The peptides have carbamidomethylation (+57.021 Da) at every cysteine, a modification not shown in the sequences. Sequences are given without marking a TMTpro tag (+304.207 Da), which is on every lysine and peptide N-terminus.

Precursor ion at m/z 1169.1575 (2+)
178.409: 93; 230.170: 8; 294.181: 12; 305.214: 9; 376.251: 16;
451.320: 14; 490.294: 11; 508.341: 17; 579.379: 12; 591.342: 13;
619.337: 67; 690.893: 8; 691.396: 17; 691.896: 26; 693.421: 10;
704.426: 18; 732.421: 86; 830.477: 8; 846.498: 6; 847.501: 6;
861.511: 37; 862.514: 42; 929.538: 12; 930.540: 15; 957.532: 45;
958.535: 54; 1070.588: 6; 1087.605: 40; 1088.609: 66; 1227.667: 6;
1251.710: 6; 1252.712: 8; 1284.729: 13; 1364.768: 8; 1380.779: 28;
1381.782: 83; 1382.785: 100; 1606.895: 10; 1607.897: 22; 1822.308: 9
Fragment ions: 451.320 [y1]; 508.341 [y2]; 579.379 [y3]; 693.421 [y4]; 861.511 [y6]; 1087.605 [y8]; 1380.779 [y11]; 690.893 [y11 2+]; 376.251 [b1]; 490.294 [b2]; 619.337 [b3]; 732.421 [b4]; 957.532 [b6]; 1070.588 [y8-NH3]; 591.342 [a3]; 704.426 [a4]; 929.538 [a6]; 294.181 [internal PPV]; 305.214 [cleaved tag]
Candidates, best first:
1. ANELPQPPVPEPANAGK - confident, 99%
Modified residues: only the fixed ones
Formula: C92[13C]14H171N23[15N]4O31
Share of listed intensity explained: 43%
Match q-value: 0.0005
Stretches of unproven order: P5-Q6, P7-V9, P10-E11, P12-A13

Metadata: Source species: Homo sapiens. Conditions of this sample: strain: HCT116; material: cell lysate; extract: soluble fraction after 48-58 °C heat gradient; multiplexed treatments: water control, O-acetyl-ADP-ribose, ADP-ribose, nicotinamide, NAD, AMP (1 mM each). Protein cleavage by trypsin. Acquisition details: instrument Orbitrap Fusion Lumos, fragmentation HCD.